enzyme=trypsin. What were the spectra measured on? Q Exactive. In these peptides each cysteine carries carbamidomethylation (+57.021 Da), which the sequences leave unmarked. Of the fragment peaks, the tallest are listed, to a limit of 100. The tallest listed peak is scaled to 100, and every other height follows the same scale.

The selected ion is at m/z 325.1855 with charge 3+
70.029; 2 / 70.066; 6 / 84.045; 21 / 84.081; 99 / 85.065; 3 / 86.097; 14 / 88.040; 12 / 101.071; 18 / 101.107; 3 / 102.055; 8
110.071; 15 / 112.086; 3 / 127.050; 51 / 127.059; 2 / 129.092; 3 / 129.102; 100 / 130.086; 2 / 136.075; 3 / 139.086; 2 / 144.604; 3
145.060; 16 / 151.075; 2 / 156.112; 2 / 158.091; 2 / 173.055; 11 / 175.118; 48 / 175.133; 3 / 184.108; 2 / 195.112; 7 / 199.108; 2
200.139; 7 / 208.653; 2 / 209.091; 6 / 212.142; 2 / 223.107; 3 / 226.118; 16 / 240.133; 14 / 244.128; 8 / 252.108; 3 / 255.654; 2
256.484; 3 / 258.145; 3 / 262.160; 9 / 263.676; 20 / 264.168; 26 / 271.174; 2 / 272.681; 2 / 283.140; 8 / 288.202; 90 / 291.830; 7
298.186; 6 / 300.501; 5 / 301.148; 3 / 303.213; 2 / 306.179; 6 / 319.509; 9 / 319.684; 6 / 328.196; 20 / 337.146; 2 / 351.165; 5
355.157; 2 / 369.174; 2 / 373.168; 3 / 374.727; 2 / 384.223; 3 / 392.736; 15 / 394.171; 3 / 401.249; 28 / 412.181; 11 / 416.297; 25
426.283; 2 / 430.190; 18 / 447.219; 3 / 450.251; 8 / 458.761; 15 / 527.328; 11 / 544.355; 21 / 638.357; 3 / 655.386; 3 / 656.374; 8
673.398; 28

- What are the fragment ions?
  * 84.045 = immonium E-H2O
* 84.081 = immonium K-NH3
* 86.097 = immonium L/I
* 88.040 = immonium D
* 101.071 = immonium Q
* 101.107 = immonium K
* 102.055 = immonium E
* 112.086 = immonium R-NH3
* 144.604 = y_2++
* 145.060 = a_2
* 158.091 = y_1-NH3
* 173.055 = b_2
* 175.118 = y_1
* 200.139 = y_3-NH3++
* 208.653 = y_3++
* 240.133 = internal KE-H2O
* 244.128 = internal DK
* 258.145 = internal KE
* 264.168 = y_4-NH3++
* 271.174 = y_2-NH3
* 272.681 = y_4++
* 283.140 = b_3-H2O
* 288.202 = y_2
* 301.148 = b_3
* 306.179 = y_7+++
* 319.509 = prec-NH3+++
* 328.196 = y_5-H2O++
* 355.157 = internal DKE-H2O
* 373.168 = internal DKE
* 392.736 = y_6-NH3++
* 401.249 = y_6++
* 412.181 = b_4-H2O
* 416.297 = y_3
* 430.190 = b_4
* 450.251 = y_7-NH3++
* 458.761 = y_7++
* 527.328 = y_4-NH3
* 544.355 = y_4
* 655.386 = y_5-H2O
* 656.374 = y_5-NH3
* 673.398 = y_5

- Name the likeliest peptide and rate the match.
  GDKEQKLR
Probability: 99%